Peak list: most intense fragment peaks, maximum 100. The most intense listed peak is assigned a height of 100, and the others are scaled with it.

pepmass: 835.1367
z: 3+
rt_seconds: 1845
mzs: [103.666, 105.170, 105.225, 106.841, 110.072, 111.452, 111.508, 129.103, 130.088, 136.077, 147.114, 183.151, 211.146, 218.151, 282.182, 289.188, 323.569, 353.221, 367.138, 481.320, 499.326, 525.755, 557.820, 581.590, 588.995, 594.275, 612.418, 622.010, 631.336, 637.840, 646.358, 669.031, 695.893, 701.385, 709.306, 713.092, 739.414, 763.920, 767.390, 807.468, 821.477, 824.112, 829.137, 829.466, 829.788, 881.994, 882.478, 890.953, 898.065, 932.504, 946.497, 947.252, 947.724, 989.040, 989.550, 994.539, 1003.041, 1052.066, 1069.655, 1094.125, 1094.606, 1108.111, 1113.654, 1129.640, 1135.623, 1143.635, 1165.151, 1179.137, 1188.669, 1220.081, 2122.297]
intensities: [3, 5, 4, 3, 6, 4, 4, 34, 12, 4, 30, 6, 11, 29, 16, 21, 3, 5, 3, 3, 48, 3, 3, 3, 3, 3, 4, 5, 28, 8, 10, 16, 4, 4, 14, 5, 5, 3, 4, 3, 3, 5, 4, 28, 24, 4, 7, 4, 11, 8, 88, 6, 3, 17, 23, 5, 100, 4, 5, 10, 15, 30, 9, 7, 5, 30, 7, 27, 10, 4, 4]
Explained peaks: 147.11 -> y1 +K, 218.15 -> y2 +A, 289.19 -> y3 +A, 499.33 -> y5 +PL, 612.42 -> y6 +I, 1113.65 -> y11, 898.07 -> y17(2+), 367.14 -> b4, 594.28 -> b6 +RA, 709.31 -> b7 +D, 646.36 -> b12(2+), 695.89 -> b13(2+) +V, 946.50 -> b18(2+), 1003.04 -> b19(2+) +I, 1108.11 -> b21(2+) +PL, 1143.64 -> b22(2+) +A, 1179.14 -> b23(2+) +A, 129.10 -> y1-18, 130.09 -> y1-17, 637.84 -> b12-17(2+), 763.92 -> b15-18(2+), 994.54 -> b19-17(2+), 829.14 -> precursor-18(3+), 829.47 -> precursor-17(3+), 183.15 -> int(IP-28), 211.15 -> int(IP), 282.18 -> int(PLA), 353.22 -> int(PLAA), 110.07 -> H immonium
First choice: HGGDRADLTIVRVPGAFEIPLAAK (90%)
Modified residues: none | Formula: C112H183N33O32 | Error: +7.0 ppm | Share of listed intensity explained: 67% | Bond coverage: 10 of 23 | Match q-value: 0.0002 | Protein: 6,7-dimethyl-8-ribityllumazine synthase (ribH, A0A4P6I4W3) | Protein positions: 44-67 | Observed mass: 2502.388 Da | Residues whose order the peaks leave open: H1-D4, R5-A6, L8-R12, P14-E18, P20-L21

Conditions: Sample conditions: material: cells; genotype: wild type; treatment: electron donor: ethanol; dose: 20 mM; medium: sulfate basal medium with cobalt and vitamin B12; time: mid-exponential phase. The peptides come from proteins digested with trypsin. Setup: Orbitrap Exploris 480, HCD.